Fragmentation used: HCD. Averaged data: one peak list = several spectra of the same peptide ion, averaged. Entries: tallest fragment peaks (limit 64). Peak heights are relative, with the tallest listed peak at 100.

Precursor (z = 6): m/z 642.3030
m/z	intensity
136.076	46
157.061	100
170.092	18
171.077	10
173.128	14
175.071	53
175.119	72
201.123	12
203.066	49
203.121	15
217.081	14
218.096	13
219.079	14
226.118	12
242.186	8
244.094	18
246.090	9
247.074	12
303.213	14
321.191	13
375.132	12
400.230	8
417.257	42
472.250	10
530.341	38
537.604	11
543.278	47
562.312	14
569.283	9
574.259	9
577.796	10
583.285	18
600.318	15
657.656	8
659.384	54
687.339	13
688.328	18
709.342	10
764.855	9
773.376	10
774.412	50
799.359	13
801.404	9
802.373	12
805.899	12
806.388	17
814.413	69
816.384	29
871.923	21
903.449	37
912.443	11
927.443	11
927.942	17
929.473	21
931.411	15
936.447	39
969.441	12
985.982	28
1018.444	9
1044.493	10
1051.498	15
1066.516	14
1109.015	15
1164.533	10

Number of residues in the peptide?
A total of 31 residues.

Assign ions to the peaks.
y1 +R (175.119), y2 +K (303.213), y3 +N (417.257), y4 +I (530.341), y5 +E (659.384), y6 +D (774.412), y7 +E (903.449), y8 +Y (1066.516), y12++ (814.413), y12+++ (543.278), y13++ +D (871.923), y14++ +E (936.447), y15++ +V (985.982), y15+++ (657.656), y16++ +M (1051.498), y17++ +D (1109.015), b2 +SD (203.066), b5 +QSR (574.259), b6 +L (687.339), b7 +D (802.373), b9 +SE (1018.444), y3-NH3 (400.230), y5-H2O++ (321.191), y12-NH3++ (805.899), y14-H2O++ (927.443), y14-NH3++ (927.942), y18-NH3++ (1164.533), b16-NH3++ (931.411), a2 (175.071), int SE (217.081), int NM-CO (218.096), int DM-CO (219.079), int LK (242.186), int DQ (244.094), int NM (246.090), int DM (247.074), int MQD (375.132), int SRLD (472.250), int YRNK (562.312), Y immonium (136.076), y12-NH3++ iso1 (806.388)

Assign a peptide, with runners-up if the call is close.
SDQSRLDSELKNMQDMVEDYRNKYEDEINKR (confidence 99%)

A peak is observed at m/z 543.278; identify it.
The ion y12+++ gives the peak at m/z 543.278; it corresponds to the last 12 residues (YRNKYEDEINKR), charge 3+.

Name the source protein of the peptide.
Keratin, type II cytoskeletal 1 (KRT1, P04264), residues 247 to 277.